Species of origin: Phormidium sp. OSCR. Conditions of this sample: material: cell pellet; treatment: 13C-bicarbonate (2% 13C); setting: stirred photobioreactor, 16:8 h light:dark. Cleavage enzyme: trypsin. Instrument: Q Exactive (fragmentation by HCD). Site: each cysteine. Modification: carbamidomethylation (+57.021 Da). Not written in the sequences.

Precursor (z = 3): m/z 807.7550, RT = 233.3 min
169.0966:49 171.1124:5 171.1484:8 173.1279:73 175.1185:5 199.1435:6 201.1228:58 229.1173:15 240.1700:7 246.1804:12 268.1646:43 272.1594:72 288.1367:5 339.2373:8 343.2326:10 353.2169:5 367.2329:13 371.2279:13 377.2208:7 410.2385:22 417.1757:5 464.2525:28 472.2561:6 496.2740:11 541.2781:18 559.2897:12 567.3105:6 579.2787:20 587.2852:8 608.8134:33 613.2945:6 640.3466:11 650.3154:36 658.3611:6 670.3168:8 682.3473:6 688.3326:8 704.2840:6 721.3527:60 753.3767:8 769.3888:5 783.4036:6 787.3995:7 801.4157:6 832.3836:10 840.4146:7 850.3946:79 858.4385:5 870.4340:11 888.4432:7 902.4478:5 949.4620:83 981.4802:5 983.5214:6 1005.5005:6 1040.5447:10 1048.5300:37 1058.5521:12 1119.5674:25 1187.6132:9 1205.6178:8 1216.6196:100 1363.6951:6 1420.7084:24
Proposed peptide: SIAVGMVETLGFPAVVEAADSMVK - fairly confident
Chemical formula: C107H177N25O34S2; Mass error: +4.1 ppm; Bond coverage: 20 of 23
Interpreted peaks: 246.1804 y2 | 377.2208 y3 | 464.2525 y4 | 579.2787 y5 | 650.3154 y6 | 721.3527 y7 | 850.3946 y8 | 949.4620 y9 | 1048.5300 y10 | 1119.5674 y11 | 1216.6196 y12 | 608.8134 y12^2+ | 1363.6951 y13 | 682.3473 y13^2+ | 1420.7084 y14 | 201.1228 b2 | 272.1594 b3 | 371.2279 b4 | 559.2897 b6 | 658.3611 b7 | 787.3995 b8 | 888.4432 b9 | 1058.5521 b11 | 1205.6178 b12 | 832.3836 y8-18 | 353.2169 b4-18 | 410.2385 b5-18 | 541.2781 b6-18 | 640.3466 b7-18 | 769.3888 b8-18 | 870.4340 b9-18 | 983.5214 b10-18 | 1040.5447 b11-18 | 1187.6132 b12-18 | 173.1279 a2 | 343.2326 a4 | 169.0966 internal-PA | 171.1124 internal-AV | 171.1484 internal-VV-28 | 199.1435 internal-VV | 229.1173 internal-VE | 268.1646 internal-PAV | 288.1367 internal-VGM | 367.2329 internal-PAVV | 417.1757 internal-GMVE | 496.2740 internal-PAVVE | 567.3105 internal-PAVVEA